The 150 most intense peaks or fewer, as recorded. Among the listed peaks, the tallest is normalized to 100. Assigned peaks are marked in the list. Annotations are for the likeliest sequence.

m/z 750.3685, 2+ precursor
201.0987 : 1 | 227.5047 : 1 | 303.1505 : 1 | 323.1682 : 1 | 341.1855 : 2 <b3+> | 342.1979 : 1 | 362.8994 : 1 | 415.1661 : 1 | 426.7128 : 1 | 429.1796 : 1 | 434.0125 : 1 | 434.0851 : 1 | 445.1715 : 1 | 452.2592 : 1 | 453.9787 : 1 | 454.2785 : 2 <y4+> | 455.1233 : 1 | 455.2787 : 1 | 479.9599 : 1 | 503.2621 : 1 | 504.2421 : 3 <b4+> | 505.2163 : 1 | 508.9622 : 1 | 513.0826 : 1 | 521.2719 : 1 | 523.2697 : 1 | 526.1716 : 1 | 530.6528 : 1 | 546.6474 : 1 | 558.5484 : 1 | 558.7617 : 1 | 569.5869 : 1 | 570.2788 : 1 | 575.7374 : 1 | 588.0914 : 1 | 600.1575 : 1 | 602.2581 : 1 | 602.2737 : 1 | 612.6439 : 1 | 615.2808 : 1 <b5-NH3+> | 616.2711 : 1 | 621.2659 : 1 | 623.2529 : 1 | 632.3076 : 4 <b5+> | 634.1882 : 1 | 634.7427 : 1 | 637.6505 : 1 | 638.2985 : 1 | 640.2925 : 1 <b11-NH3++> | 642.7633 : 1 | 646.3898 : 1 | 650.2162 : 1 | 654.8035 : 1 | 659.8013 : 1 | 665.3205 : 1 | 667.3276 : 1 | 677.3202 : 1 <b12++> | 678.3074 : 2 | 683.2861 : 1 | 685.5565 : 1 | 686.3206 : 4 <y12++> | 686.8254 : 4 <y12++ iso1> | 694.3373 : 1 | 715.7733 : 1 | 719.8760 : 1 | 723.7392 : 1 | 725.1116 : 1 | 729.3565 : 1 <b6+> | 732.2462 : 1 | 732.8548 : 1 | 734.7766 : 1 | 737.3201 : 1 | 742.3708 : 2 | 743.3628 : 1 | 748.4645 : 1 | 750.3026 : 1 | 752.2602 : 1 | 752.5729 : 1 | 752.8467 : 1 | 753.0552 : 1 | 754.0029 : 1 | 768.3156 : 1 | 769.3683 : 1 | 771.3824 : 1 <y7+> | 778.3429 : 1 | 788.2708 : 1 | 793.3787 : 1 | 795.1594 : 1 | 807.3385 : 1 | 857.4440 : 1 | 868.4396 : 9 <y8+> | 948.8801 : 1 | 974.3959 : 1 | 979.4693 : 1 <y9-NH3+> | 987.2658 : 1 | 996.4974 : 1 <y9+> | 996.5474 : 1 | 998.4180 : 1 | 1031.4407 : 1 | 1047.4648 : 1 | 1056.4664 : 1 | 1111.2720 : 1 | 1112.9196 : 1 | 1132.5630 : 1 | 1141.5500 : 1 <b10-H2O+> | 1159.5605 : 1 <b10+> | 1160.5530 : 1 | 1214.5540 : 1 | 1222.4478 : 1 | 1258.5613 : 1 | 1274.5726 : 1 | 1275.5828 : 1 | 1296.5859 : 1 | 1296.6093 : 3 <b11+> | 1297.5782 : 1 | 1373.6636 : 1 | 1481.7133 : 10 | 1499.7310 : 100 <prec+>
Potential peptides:
* KPDYQPGMELHGK - 99%
PTMs: none
Theoretical neutral mass: 1498.7238 Da
Share of listed intensity explained: 65%
Cleavages seen: 9 of 12
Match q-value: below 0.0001
Precursor neutral mass: 1498.722 Da
Residues the ladder does not order: P2-D3, G7-E9

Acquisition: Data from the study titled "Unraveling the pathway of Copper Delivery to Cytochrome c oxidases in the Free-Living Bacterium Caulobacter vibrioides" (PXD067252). Sample organism: Caulobacter vibrioides NA1000. Sample conditions: strain: NA1000; material: whole cells. The peptides come from proteins digested with trypsin. Instrument: timsTOF Pro.